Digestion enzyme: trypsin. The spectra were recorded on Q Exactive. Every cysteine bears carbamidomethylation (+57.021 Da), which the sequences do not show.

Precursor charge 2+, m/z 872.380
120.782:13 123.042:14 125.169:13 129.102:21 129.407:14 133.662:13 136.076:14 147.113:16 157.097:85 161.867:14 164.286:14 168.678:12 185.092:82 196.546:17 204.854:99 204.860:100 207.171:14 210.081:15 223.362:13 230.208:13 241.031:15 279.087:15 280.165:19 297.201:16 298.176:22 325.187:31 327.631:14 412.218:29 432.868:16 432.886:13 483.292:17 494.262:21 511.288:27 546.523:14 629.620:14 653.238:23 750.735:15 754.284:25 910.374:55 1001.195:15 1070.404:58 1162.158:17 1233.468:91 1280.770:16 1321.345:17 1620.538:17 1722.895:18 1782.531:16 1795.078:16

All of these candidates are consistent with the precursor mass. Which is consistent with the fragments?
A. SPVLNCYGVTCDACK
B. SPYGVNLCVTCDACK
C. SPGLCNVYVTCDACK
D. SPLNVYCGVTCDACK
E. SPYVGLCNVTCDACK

It's D: SPLNVYCGVTCDACK.

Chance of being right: 99%
Peak labels:
y(1)-18 129.102
Imm-Y 136.076
y(1) 147.113
a(2) 157.097
b(2) 185.092
b(3)-18 280.165
b(3) 298.176
int(PLN) 325.187
b(4) 412.218
a(5) 483.292
b(5)-17 494.262
b(5) 511.288
y(5) 653.238
y(6) 754.284
y(8) 910.374
y(9) 1070.404
y(10) 1233.468